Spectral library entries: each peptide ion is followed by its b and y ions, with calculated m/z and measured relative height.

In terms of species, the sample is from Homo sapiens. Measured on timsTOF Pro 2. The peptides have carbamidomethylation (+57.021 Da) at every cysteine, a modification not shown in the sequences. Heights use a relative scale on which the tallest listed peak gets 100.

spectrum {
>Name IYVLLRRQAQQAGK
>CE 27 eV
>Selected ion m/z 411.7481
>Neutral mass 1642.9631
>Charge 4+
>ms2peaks
275.171 64 (y3) / 403.230 75 (y4) / 489.307 52 (b4) / 531.289 54 (y5) /
578.339 54 (y10++) / 602.326 81 (y6) / 621.378 84 (b10++) / 634.881 100 (y11++) /
684.415 39 (y12++) / 685.407 59 (b11++) / 914.593 50 (b7)
}

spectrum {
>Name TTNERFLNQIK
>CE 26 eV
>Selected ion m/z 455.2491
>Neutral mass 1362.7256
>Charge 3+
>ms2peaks
388.255 44 (y3) / 459.780 79 (y7++) / 502.298 47 (y4) / 524.301 58 (y8++) /
581.322 100 (y9++) / 615.382 66 (y5) / 631.846 96 (y10++) / 918.552 43 (y7) /
976.485 13 (b8) / 1104.543 26 (b9)
}

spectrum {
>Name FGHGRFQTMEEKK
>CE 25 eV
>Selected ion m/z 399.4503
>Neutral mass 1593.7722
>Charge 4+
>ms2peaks
275.208 18 (y2) / 342.156 73 (b3) / 351.677 40 (b6++) / 404.250 100 (y3) /
415.706 90 (b7++) / 466.230 72 (b8++) / 533.293 23 (y4) / 555.279 29 (b5) /
596.272 62 (b10++) / 627.319 67 (y10++) / 664.333 74 (y5) / 765.381 52 (y6) /
830.406 42 (b7) / 931.453 29 (b8) / 1191.536 56 (b10)
}

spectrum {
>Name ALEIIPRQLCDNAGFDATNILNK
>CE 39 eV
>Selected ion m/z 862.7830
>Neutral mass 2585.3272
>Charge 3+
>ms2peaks
185.128 11 (b2) / 261.156 7 (y2) / 314.171 63 (b3) / 374.240 33 (y3) /
427.255 100 (b4) / 461.279 15 (b8++) / 487.324 25 (y4) / 517.821 15 (b9++) /
518.277 11 (y9++) / 540.339 60 (b5) / 546.788 16 (y10++) / 597.837 25 (b10++) /
601.367 16 (y5) / 637.392 6 (b6) / 639.328 11 (y12++) / 655.350 13 (b11++) /
702.414 25 (y6) / 712.372 42 (b12++) / 747.890 48 (b13++) / 773.452 51 (y7) /
776.401 21 (b14++) / 776.857 16 (y14++) / 793.493 16 (b7) / 849.935 10 (b15++) /
888.479 49 (y8) / 907.449 7 (b16++) / 921.552 14 (b8) / 942.967 18 (b17++) /
975.479 12 (y17++) / 993.491 13 (b18++) / 1024.005 91 (y18++) / 1034.636 13 (b9) /
1035.547 12 (y9) / 1050.513 14 (b19++) / 1080.547 84 (y19++) / 1092.568 57 (y10) /
1107.055 15 (b20++) / 1137.089 36 (y20++) / 1163.597 17 (b21++) / 1163.605 14 (y11) /
1194.666 17 (b10) / 1201.610 50 (y21++) / 1258.152 10 (y22++) / 1277.648 13 (y12) /
1309.693 12 (b11) / 1392.675 6 (y13) / 1423.736 7 (b12) / 1494.773 7 (b13) /
1551.795 10 (b14) / 1552.706 6 (y14)
}

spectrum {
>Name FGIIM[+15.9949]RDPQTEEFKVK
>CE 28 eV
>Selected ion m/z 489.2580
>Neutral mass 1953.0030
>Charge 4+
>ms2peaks
246.181 74 (y2) / 318.181 40 (b3) / 425.218 100 (b7++) / 521.345 47 (y4) /
650.387 37 (y5) / 762.380 79 (y12++) / 779.430 45 (y6) / 880.477 22 (y7) /
1008.536 37 (y8) / 1074.540 40 (b9) / 1105.589 38 (y9)
}